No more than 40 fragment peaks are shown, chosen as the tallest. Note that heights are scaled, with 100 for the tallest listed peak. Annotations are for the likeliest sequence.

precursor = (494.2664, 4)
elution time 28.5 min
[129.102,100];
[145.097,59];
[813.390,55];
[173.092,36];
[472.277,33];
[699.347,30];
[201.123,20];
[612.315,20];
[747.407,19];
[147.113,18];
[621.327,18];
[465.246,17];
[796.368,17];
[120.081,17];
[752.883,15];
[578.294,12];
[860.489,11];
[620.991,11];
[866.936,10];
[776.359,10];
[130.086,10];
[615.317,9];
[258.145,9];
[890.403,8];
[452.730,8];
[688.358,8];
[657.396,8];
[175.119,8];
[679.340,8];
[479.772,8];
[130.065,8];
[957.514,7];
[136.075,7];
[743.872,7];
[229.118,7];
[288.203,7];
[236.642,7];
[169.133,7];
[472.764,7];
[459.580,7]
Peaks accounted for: 147.113 (y1 +K) | 472.277 (y4 +PVE) | 236.642 (y4++) | 657.396 (y6 +GK) | 957.514 (y8 +NW) | 688.358 (y11++ +FRD) | 752.883 (y12++ +E) | 866.936 (y14++ +DL) | 578.294 (y14+++) | 620.991 (y15+++ +K) | 129.102 (y1-H2O) | 130.086 (y1-NH3) | 258.145 (y2-H2O) | 743.872 (y12-H2O++) | 120.081 (Imm-F) | 621.327 (y15+++ isotope)
Ranked matches:
#1 LKDLEFRDNWGKPVEK 99%
PTMs: none; Elemental formula: C90H140N24O26; Theoretical neutral mass: 1973.0371 Da; Explained intensity: 42%; Bond coverage: 8 of 15; Measured neutral mass: 1973.036 Da

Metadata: Species of origin: Prevotella intermedia ATCC 25611 = DSM 20706. Recorded for this sample: strain: ATCC 25611. enzyme=trypsin. Analysis was carried out on Orbitrap Fusion Lumos.